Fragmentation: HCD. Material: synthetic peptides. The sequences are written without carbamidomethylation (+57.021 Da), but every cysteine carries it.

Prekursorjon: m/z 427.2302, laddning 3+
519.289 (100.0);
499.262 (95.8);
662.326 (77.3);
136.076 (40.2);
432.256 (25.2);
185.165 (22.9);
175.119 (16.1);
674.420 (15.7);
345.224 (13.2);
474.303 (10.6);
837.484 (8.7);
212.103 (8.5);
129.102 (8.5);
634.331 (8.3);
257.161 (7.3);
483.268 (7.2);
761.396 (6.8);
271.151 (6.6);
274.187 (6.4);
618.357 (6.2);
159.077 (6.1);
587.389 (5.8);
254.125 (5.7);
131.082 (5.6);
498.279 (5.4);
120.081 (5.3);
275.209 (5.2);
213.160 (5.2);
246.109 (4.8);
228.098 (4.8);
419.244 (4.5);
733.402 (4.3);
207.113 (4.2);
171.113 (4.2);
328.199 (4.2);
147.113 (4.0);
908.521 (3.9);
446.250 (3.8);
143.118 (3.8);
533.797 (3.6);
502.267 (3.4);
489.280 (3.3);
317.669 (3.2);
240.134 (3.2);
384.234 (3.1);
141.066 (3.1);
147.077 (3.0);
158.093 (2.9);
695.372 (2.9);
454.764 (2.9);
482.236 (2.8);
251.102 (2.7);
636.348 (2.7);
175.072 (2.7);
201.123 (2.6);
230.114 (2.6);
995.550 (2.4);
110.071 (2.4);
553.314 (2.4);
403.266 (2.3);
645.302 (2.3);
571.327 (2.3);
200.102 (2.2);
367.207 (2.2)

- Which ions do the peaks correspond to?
  internal SA-CO 131.082
imm. Y 136.076
internal SA-H2O 141.066
internal AV-CO 143.118
internal SS-CO 147.077
y1-NH3 158.093
internal SA 159.077
internal AV 171.113
internal SS 175.072
y1 175.119
internal SSA-H2O 228.098
internal SSA 246.109
b2-NH3 254.125
y2-NH3 257.161
b2 271.151
y2 274.187
y3-NH3 328.199
y3 345.224
b3-NH3 367.207
b3 384.234
y4 432.256
b4-NH3 482.236
b4 499.262
y5-NH3 502.267
y5 519.289
y6 618.357
a5 634.331
b5-NH3 645.302
b5 662.326
a6 733.402
b6 761.396

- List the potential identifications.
  NRIDYVSSAVR (very high, 99%)